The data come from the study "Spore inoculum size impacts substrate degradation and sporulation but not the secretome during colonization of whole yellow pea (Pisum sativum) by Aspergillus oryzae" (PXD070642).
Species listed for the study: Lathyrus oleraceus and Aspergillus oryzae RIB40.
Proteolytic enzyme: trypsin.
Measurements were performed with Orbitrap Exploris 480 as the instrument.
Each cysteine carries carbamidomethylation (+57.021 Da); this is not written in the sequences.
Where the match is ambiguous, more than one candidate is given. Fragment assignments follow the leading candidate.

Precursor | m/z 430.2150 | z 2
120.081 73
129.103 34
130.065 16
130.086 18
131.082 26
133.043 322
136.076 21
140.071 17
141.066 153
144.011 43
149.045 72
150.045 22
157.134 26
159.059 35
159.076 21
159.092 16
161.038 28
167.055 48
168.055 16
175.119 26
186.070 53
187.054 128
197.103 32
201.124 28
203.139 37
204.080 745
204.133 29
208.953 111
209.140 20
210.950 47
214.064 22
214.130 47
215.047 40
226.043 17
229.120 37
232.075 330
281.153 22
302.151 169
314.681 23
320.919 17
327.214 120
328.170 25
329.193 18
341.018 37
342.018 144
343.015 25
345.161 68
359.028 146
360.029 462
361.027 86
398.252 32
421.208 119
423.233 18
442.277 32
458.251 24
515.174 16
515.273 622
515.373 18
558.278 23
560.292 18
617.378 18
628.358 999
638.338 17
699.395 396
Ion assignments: [(302.151, "y2 +PW"), (458.251, "y3 +R"), (515.273, "y4 +G"), (628.358, "y5 +L"), (314.681, "y5 2+"), (699.395, "y6 +A"), (232.075, "b2 +CA"), (345.161, "b3 +L"), (558.278, "b5 +GR"), (328.170, "b6 2+ +P"), (214.064, "b2-H2O"), (133.043, "a1"), (204.080, "a2"), (421.208, "precursor-H2O 2+"), (214.130, "internal-GR"), (327.214, "internal-LGR"), (398.252, "internal-ALGR"), (159.092, "imm W")]
Potential peptides:
1. CALGRPW, secure, 99%
Mods: only the fixed ones
Molecular formula: C38H58N12O9S
Monoisotopic mass: 858.4170 Da
Share of listed intensity explained: 63%
Cleavages seen: 6 of 6
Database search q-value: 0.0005
Measured neutral mass: 858.415 Da
Cleavage: one end was not made by the enzyme
Stretches of unproven order: none